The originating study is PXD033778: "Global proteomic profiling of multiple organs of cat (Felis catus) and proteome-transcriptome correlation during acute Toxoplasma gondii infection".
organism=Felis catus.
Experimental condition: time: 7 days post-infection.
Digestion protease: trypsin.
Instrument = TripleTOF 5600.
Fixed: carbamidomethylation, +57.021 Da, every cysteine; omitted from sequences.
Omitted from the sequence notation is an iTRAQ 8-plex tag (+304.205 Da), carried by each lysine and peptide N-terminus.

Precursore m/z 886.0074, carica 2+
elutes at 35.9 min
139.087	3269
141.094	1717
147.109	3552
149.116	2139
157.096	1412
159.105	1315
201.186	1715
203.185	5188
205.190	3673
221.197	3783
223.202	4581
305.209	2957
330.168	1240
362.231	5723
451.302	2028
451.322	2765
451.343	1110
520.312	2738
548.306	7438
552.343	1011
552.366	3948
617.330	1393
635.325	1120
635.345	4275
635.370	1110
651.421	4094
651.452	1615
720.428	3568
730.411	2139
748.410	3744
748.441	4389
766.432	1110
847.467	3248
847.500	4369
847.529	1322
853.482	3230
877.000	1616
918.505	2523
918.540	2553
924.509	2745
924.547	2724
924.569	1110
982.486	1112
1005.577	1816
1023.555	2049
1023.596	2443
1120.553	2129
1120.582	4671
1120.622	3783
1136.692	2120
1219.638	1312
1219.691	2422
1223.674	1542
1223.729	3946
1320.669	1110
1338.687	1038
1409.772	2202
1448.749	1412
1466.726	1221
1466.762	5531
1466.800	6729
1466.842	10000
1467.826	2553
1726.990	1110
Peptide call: GWSIVASDVTK
Conf.: secure
Precursor error: -7.6 ppm
Protein: Titin (TTN, A0ABI8A553)
Residues: 20190-20200
Protein's organism: Felis catus
Residues whose order the peaks leave open: none
Annotated peaks:
451.322	y1 +K
552.366	y2 +T
651.421	y3 +V
853.482	y5 +SD
924.547	y6 +A
1023.596	y7 +V
1136.692	y8 +I
1223.729	y9 +S
1409.772	y10 +W
362.231	b1 +G
548.306	b2 +W
635.345	b3 +S
748.441	b4 +I
847.500	b5 +V
918.540	b6 +A
1005.577	b7 +S
1120.582	b8 +D
617.330	b3-H2O
730.411	b4-H2O
520.312	a2
877.000	parent-H2O 2+